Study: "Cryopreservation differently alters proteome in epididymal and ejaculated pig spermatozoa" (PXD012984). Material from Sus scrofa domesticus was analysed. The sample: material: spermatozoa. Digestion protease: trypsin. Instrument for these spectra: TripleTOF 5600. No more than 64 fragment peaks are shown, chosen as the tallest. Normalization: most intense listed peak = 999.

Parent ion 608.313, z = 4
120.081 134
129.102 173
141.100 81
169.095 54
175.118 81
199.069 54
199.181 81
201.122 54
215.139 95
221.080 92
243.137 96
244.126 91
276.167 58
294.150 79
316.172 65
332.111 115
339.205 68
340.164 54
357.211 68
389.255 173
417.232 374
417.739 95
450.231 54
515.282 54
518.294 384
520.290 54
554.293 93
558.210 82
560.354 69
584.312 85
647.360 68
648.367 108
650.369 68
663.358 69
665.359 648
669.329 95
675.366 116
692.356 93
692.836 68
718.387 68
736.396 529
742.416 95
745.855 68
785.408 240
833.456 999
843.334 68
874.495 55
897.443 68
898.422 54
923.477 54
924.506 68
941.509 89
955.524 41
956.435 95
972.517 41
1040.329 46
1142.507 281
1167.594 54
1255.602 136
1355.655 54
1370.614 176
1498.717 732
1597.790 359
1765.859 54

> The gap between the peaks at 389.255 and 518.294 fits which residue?
Observed difference: 129.039. Matching residue: glutamate (E). Residue mass: 129.043.

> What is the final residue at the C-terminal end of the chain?
That is arginine (R).

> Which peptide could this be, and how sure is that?
KDIWLREPESEDVPAFEITR (99%)

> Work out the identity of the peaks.
175.118 → y1
276.167 → y2
389.255 → y3
518.294 → y4
665.359 → y5
736.396 → y6
833.456 → y7
417.232 → y7²⁺
244.126 → b2
357.211 → b3
941.509 → b7
1167.594 → b9
584.312 → b9²⁺
692.356 → b11²⁺
1498.717 → b12
1597.790 → b13
1765.859 → b15
647.360 → y5-H2O
718.387 → y6-H2O
339.205 → b3-H2O
924.506 → b7-NH3
141.100 → internal-PA-CO
169.095 → internal-PA
215.139 → internal-IT
332.111 → internal-SED
120.081 → immonium F

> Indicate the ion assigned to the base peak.
m/z 833.456 is due to y7, that is, the last 7 residues (PAFEITR), charge 1+.